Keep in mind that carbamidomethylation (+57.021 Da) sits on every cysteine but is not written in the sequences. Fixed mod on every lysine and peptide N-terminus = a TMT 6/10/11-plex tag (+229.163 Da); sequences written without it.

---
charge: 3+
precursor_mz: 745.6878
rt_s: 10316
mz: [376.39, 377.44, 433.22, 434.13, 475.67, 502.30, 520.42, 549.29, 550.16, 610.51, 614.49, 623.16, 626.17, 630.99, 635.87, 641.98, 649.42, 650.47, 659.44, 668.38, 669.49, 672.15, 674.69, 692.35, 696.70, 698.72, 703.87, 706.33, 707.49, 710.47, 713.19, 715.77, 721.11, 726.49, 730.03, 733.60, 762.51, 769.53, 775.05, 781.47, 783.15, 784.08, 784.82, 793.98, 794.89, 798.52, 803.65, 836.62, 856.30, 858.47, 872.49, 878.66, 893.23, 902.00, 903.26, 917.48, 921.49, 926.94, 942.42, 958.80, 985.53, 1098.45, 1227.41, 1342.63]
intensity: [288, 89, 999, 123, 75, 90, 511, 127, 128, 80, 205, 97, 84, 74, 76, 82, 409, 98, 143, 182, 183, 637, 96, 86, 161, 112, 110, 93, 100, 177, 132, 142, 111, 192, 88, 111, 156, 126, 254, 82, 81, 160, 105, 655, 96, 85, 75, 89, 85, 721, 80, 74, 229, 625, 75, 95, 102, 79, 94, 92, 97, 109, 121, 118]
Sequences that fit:
* TT[+79.9663]TNEELEDMLESGK: 45%
* T[+79.9663]TTNEELEDMLESGK: 40%
* TTT[+79.9663]NEELEDMLESGK: 15%
Species: Mus musculus | Measured neutral mass: 2234.042 Da
Annotation, assuming the first: 376.39: y1, 377.44: y1 isotope, 433.22: y2, 434.13: y2 isotope, 502.30: y3-H2O, 520.42: y3, 550.16: b7++, 614.49: b8++, 623.16: b9-H3PO4++, 626.17: y9++, 649.42: y4, 650.47: y4 isotope, 672.15: b9++, 713.19: p-H3PO4+++, 762.51: y5, 793.98: b11++, 856.30: b5, 858.47: b12++, 902.00: b13++, 921.49: b14-H2O++, 985.53: b6, 1098.45: b7, 1227.41: b8, 1342.63: b9

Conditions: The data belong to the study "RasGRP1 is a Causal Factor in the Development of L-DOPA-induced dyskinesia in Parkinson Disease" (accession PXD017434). Sample: Mus musculus. Enzyme: trypsin. Instrument: Orbitrap Fusion (fragmentation by CID). Low-resolution MS/MS; allow 0.5 m/z on fragment masses.